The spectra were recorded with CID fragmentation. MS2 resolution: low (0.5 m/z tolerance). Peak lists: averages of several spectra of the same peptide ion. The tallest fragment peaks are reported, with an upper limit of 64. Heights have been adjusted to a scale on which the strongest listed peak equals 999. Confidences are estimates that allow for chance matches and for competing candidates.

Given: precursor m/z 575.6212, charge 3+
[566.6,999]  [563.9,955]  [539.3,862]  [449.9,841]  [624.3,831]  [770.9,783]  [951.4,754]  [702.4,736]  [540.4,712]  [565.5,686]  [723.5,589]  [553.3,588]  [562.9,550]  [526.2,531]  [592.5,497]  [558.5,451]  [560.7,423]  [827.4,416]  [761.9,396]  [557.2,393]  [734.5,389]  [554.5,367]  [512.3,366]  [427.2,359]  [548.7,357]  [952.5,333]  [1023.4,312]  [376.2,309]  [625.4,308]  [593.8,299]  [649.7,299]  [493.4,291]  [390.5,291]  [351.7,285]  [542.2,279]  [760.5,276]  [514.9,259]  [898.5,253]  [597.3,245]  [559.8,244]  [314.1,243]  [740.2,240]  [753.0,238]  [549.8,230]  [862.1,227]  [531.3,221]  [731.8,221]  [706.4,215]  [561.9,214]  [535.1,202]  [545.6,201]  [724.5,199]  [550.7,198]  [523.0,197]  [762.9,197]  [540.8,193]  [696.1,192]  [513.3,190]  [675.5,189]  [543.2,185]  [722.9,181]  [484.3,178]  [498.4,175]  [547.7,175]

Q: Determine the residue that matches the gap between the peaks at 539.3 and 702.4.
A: The step is 163.1; tyrosine (Y) has residue mass 163.1 and matches it.

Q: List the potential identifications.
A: AIEIDPTSPVYYSNR [0.99]

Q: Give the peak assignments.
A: 539.3 is y4, 449.9 is y7++, 770.9 is y13++, 702.4 is y5, 592.5 is y10++, 827.4 is b8 or y14++, 512.3 is b10++, 427.2 is b4, 1023.4 is b10, 376.2 is y3, 593.8 is b11++, 649.7 is y11++, 493.4 is y8++, 351.7 is y5++, 542.2 is b5, 898.5 is y7, 314.1 is b3, 740.2 is b7, 706.4 is y12++, 675.5 is b12++

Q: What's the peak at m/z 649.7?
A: m/z 649.7 represents y11++, namely the last 11 residues (DPTSPVYYSNR), charge 2+.